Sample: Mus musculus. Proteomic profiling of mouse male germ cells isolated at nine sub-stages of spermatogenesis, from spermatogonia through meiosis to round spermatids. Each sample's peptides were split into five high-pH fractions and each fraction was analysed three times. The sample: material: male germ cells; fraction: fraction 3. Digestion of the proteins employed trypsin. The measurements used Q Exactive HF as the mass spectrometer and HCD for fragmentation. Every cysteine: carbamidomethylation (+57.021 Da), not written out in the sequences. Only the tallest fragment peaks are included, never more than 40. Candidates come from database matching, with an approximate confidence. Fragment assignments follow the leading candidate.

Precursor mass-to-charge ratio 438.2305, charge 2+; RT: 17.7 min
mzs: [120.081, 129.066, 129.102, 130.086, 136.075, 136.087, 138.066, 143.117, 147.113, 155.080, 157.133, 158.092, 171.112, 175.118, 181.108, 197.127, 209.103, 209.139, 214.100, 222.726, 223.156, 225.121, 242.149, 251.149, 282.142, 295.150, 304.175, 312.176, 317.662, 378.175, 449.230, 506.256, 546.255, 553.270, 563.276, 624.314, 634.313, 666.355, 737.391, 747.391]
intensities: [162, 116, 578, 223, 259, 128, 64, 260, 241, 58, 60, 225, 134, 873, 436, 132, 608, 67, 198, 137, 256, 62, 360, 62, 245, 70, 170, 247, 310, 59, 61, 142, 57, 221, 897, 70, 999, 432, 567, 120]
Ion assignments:
- 175.118: y1 +R
- 312.176: y2 +H
- 449.230: y3 +H
- 506.256: y4 +G
- 563.276: y5 +G
- 282.142: y5^2
- 634.313: y6 +A
- 317.662: y6^2
- 747.391: y7 +L
- 129.066: b2 +AG
- 242.149: b3 +L
- 158.092: y1-NH3
- 295.150: y2-NH3
- 546.255: y5-NH3
- 143.117: int GL-CO
- 171.112: int GL
Potential peptides: {"AGLAGGHHR": "confident, 99%"}
Mods: none
Calculated monoisotopic mass: 874.4522 Da
Bonds covered: 7 of 8
Protein: General transcription factor IIE subunit 1 (Gtf2e1, Q9D0D5)
Observed mass: 874.446 Da
Termini: one end was not made by the enzyme
Residues the ladder does not order: A1-G2